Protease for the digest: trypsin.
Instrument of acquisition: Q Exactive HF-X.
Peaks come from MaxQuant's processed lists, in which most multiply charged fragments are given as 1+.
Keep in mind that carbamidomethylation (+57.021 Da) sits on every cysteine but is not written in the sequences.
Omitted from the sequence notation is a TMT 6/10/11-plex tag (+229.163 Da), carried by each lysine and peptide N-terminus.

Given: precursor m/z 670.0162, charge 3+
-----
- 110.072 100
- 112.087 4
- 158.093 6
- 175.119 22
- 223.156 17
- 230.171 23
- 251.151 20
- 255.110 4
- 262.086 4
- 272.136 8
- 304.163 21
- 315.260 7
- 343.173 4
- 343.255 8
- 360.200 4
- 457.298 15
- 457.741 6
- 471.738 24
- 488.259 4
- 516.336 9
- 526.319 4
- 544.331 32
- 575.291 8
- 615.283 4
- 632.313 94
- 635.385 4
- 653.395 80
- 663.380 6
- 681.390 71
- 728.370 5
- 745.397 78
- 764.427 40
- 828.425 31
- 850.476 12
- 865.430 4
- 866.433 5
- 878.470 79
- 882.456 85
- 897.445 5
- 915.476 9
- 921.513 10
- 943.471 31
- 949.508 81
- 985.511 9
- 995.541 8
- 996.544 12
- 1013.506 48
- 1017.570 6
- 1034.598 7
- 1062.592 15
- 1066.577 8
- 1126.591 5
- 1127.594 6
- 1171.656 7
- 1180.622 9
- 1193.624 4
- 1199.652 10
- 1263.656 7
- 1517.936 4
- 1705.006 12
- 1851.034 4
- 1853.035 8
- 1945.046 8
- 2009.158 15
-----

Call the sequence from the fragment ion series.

A precursor at m/z 670.0162 with charge 3+ means a neutral mass of 2007.027 Da.

Starting from water plus a proton (19.018), the y series reads from the C-terminus:
y1 175.119: +156.101 = R
y3 360.200: +185.081 = a gap that could be A + N, or G + Q
y4 488.259: +128.059 = Q
y5 575.291: +87.032 = S
y6 632.313: +57.022 = G
y7 745.397: +113.084 = L/I
y8 882.456: +137.059 = H
y9 995.541: +113.085 = L/I
y10 1066.577: +71.036 = A
y11 1180.622: +114.045 = N
From the final y ion to the full peptide (MH+): 827.41 = a gap (residues unknown)

In the b series, reading runs from the N-terminus and begins at a proton (1.007):
b1 343.255: +342.248 = L/I with the terminal +229.16
b2 457.298: +114.043 = N
b3 544.331: +87.033 = S
b4 681.390: +137.059 = H
b5 828.425: +147.035 = M(+15.99)
b7 1013.506: +185.081 = a gap that could be A + N, or G + Q
b8 1126.591: +113.085 = L/I
b9 1263.656: +137.065 = H

These steps get as far as LNSHM[Oxidation]NALHLGSQ[185.081]R, leaving the gaps open. I and L are not distinguished.

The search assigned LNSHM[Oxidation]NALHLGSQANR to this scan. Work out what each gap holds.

Gap 185.081 -> AN (185.080)
Whole peptide: calculated 2007.027 Da, measured 2007.027.

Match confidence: 0.99
Explained peaks: 110.072 is immonium H | 112.087 is immonium R-NH3 | 158.093 is y1-NH3+ | 175.119 is y1+ | 223.156 is int(LH-CO) | 230.171 is whole tag | 251.151 is int(LH) | 262.086 is int(M[Oxidation]N) | 272.136 is y2-NH3+ | 315.260 is a1+ | 343.173 is y3-NH3+ | 343.255 is b1+ | 360.200 is y3+ | 457.298 is b2+ | 471.738 is b6++ | 488.259 is y4+ | 516.336 is a3+ | 526.319 is b3-H2O+ | 544.331 is b3+ | 575.291 is y5+ | 615.283 is y6-NH3+ | 632.313 is y6+ | 653.395 is a4+ | 663.380 is b4-H2O+ | 681.390 is b4+ | 728.370 is y7-NH3+ | 745.397 is y7+ | 764.427 is b5-CH4SO+ | 828.425 is b5+ | 865.430 is y8-NH3+ | 878.470 is b6-CH4SO+ | 882.456 is y8+ | 949.508 is b7-CH4SO+ | 985.511 is a7+ | 995.541 is y9+ | 1013.506 is b7+ | 1062.592 is b8-CH4SO+ | 1066.577 is y10+ | 1126.591 is b8+ | 1127.594 is b8+ iso1 | 1180.622 is y11+ | 1199.652 is b9-CH4SO+ | 1263.656 is b9+